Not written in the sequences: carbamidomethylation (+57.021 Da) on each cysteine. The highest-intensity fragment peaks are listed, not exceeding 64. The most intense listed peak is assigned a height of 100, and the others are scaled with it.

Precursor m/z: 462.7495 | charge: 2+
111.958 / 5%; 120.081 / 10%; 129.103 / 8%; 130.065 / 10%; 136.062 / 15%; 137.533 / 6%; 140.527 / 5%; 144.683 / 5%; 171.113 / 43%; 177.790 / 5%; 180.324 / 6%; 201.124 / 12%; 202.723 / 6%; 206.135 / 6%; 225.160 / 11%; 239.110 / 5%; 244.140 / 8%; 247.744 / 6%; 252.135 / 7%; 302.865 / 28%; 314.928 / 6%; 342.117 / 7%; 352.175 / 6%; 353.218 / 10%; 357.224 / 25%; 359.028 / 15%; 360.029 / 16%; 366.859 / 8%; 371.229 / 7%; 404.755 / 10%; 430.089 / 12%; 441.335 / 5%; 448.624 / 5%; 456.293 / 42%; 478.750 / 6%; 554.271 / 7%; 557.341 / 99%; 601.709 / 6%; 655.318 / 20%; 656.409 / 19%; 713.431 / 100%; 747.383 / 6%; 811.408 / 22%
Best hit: IGVTVLS[Phospho]R
How sure: 65%
Not ruled out: LGVTVLS[Phospho]R - 35%
Mass alone cannot separate the I and L versions.
Observed mass: 923.484 Da
Peak labels (first sequence):
- y2, 342.12
- y4, 554.27
- y5, 655.32
- y7, 811.41
- b2, 171.11
- b4, 371.23
- y2-H3PO4, 244.14
- y3-H3PO4, 357.22
- y4-H3PO4, 456.29
- y5-H3PO4, 557.34
- y6-H3PO4, 656.41
- y7-H3PO4, 713.43
- b4-H2O, 353.22
- internal-VT, 201.12

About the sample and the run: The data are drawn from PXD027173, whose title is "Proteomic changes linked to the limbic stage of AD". This one is from Homo sapiens. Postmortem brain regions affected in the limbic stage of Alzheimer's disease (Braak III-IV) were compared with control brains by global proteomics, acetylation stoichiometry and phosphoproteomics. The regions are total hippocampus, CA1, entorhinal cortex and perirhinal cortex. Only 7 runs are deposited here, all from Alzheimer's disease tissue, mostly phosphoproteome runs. Sample details: material: brain tissue, entorhinal cortex; clinical group: Alzheimer's disease (Braak stage III-IV); extract: Fe(III)-IMAC phosphopeptide enrichment. Protein digestion was performed with trypsin. Instrument used: Q Exactive HF. Fragmentation used: HCD.